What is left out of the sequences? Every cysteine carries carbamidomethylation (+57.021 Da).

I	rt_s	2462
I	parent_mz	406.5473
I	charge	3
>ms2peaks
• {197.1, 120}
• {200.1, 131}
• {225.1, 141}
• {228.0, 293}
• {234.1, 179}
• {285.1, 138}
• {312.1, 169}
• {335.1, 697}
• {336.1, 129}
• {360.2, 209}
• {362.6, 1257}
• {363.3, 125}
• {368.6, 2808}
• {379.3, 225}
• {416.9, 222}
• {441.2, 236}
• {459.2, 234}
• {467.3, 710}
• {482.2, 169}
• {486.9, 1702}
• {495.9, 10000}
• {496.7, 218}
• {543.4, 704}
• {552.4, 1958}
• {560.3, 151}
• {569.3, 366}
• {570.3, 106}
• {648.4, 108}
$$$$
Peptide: GGIGTLASNHYK, 99%
Modifications: none; Elemental formula: C53H84N16O17; Bonds covered: 5 of 11; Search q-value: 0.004; Protein: DNA topoisomerase (ATP-hydrolyzing) (gyrA, Q600B1); Position in protein: 566-577; Measured neutral mass: 1216.620 Da
Ion assignments: 360.2 -> y6^2+, 416.9 -> y7^2+, 467.3 -> y8^2+, 495.9 -> y9^2+, 552.4 -> y10^2+, 368.6 -> y10^3+, 228.0 -> b3, 486.9 -> y9-H2O^2+, 362.6 -> y10-H2O^3+

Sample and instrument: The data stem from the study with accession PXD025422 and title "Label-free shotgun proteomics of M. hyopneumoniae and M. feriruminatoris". Species in the dataset: Mesomycoplasma hyopneumoniae 232 and Mycoplasma feriruminatoris. The peptides result from digestion with trypsin. Instrument used: LTQ Orbitrap Velos. Fragmentation used: CID. Fragments were measured at unit resolution, so match them within 0.5 m/z.